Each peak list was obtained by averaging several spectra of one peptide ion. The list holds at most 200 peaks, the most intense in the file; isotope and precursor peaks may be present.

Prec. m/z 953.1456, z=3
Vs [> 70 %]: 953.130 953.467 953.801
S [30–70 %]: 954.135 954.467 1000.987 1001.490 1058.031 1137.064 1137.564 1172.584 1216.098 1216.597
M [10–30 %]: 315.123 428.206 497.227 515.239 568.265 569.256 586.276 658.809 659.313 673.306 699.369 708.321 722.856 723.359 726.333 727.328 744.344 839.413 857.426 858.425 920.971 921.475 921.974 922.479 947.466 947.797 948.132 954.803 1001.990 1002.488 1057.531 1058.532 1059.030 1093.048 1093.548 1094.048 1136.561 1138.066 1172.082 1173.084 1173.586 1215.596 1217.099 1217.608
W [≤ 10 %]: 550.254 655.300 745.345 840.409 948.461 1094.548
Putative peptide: EANLSASAIC[+57.0215]PSLVKPPEYMPENLAR
Match confidence: 0.90
Modifications: carbamidomethylation on C10 | Backbone bonds with an ion: 11 of 25 | Order not fixed by the main ion series: E1-N3, P11-V14, P16-M20, P21-R26
Annotated peaks: {"315.12": "b3", "428.21": "b4", "515.24": "b5", "568.27": "b6-H2O", "586.28": "b6", "655.30": "b7-H2O", "658.81": "y11²⁺", "659.31": "y11²⁺ isotope", "673.31": "b7", "699.37": "y6", "722.86": "y12²⁺", "723.36": "y12²⁺ isotope", "726.33": "b8-H2O", "744.34": "b8", "745.35": "b8 isotope", "839.41": "b9-H2O", "840.41": "b9-H2O isotope", "857.43": "b9", "858.43": "b9 isotope", "920.97": "y16²⁺", "921.48": "y16²⁺ isotope", "921.97": "y16²⁺ 2nd isotope", "922.48": "y16²⁺ 3rd isotope", "947.47": "precursor-NH3³⁺", "947.80": "precursor-NH3³⁺ isotope", "948.13": "precursor-NH3³⁺ 2nd isotope", "948.46": "precursor-NH3³⁺ 3rd isotope", "953.13": "precursor³⁺", "953.47": "precursor³⁺ isotope", "953.80": "precursor³⁺ 2nd isotope", "954.14": "precursor³⁺ 3rd isotope", "1000.99": "y17²⁺", "1001.49": "y17²⁺ isotope", "1001.99": "y17²⁺ 2nd isotope", "1002.49": "y17²⁺ 3rd isotope", "1057.53": "y18²⁺", "1058.03": "y18²⁺ isotope", "1058.53": "y18²⁺ 2nd isotope", "1059.03": "y18²⁺ 3rd isotope", "1093.05": "y19²⁺", "1093.55": "y19²⁺ isotope", "1094.05": "y19²⁺ 2nd isotope", "1094.55": "y19²⁺ 3rd isotope", "1136.56": "y20²⁺", "1137.06": "y20²⁺ isotope", "1137.56": "y20²⁺ 2nd isotope", "1138.07": "y20²⁺ 3rd isotope", "1172.08": "y21²⁺", "1172.58": "y21²⁺ isotope", "1173.08": "y21²⁺ 2nd isotope", "1173.59": "y21²⁺ 3rd isotope", "1215.60": "y22²⁺", "1216.10": "y22²⁺ isotope", "1216.60": "y22²⁺ 2nd isotope", "1217.10": "y22²⁺ 3rd isotope"}

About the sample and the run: Origin (species): Zea mays. Precursors were fragmented using CID.